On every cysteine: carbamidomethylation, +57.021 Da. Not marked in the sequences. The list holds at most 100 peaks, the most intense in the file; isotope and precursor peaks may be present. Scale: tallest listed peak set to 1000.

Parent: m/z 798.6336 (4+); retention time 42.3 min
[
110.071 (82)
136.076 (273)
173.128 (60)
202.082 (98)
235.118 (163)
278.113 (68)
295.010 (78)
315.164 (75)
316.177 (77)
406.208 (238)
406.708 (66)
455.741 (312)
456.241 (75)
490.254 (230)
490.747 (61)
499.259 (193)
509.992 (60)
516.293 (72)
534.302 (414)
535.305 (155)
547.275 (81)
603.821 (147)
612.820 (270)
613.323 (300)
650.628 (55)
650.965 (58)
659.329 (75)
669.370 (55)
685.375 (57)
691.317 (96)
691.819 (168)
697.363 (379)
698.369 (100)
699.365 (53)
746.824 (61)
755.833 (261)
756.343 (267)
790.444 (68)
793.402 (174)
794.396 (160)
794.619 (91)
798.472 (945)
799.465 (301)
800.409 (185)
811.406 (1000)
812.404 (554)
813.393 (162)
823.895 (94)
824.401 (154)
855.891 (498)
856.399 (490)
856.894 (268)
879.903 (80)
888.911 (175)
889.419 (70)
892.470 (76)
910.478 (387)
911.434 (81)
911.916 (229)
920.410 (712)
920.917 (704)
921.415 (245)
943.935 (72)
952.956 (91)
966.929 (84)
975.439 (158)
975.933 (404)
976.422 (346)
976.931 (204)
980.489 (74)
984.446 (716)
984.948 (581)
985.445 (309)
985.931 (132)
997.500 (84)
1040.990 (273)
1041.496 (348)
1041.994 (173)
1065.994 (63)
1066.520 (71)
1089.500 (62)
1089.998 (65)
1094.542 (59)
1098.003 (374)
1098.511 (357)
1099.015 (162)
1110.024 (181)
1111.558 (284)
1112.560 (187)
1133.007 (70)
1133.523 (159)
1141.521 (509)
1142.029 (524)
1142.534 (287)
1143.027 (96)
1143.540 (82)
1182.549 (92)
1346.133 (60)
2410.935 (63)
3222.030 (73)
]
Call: HPVTVYNVSNLQESLEAEEM(+15.99)DEETKRK
Confidence: 99%
Modified residues: oxidation on M20
Molecular formula: C134H215N37O51S
Precursor mass error: -1.1 ppm
Matched intensity: 77%
Bond coverage: 13 of 26
Organism: Homo sapiens
Residues the ladder does not order: H1-P2, V3-V5, S14-L15, A17-D21, E22-K27
Labelled peaks: 110.07 is Imm-H, 136.08 is Imm-Y, 202.08 is internal SN, 235.12 is b2, 278.11 is internal YN, 315.16 is internal SNL, 316.18 is b3-H2O, 406.21 is b7 2+, 406.71 is b7 2+ M+1, 455.74 is b8 2+, 456.24 is b8 2+ M+1, 490.25 is b9-H2O 2+, 490.75 is b9-NH3 2+, 499.26 is b9 2+, 516.29 is b5-H2O, 534.30 is b5, 535.31 is b5 M+1, 547.28 is b10-H2O 2+, 603.82 is b11-H2O 2+, 612.82 is b11 2+, 613.32 is b11 2+ M+1, 669.37 is a6, 691.32 is y11 2+, 697.36 is b6, 698.37 is b6 M+1, 746.82 is y12-H2O 2+, 755.83 is y12 2+, 790.44 is y6, 793.40 is b7-H2O, 811.41 is b7, 812.40 is b7 M+1, 823.90 is y14-CH4SO 2+, 824.40 is y14-CH4SO 2+ M+1, 855.89 is y14 2+, 856.40 is y14 2+ M+1, 856.89 is y14 2+ M+2, 892.47 is b8-H2O, 910.48 is b8, 911.92 is y15-NH3 2+, 920.41 is y15 2+, 920.92 is y15 2+ M+1, 921.42 is y15 2+ M+2, 975.44 is y16-H2O 2+, 975.93 is y16-NH3 2+, 980.49 is b9-NH3, 984.45 is y16 2+, 984.95 is y16 2+ M+1, 985.45 is y16 2+ M+2, 997.50 is b9, 1040.99 is y17 2+, 1041.50 is y17 2+ M+1, 1041.99 is y17 2+ M+2, 1089.50 is y18-NH3 2+, 1090.00 is y18-NH3 2+ M+1, 1098.00 is y18 2+, 1098.51 is y18 2+ M+1, 1099.02 is y18 2+ M+2, 1111.56 is b10, 1112.56 is b10 M+1, 1133.01 is y19-NH3 2+, 1141.52 is y19 2+, 1142.03 is y19 2+ M+1, 1142.53 is y19 2+ M+2, 1143.03 is y19 2+ M+3, 1182.55 is y20-NH3 2+

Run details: The analysed material came from Homo sapiens. Protein digestion was performed with trypsin. Frag. method: HCD.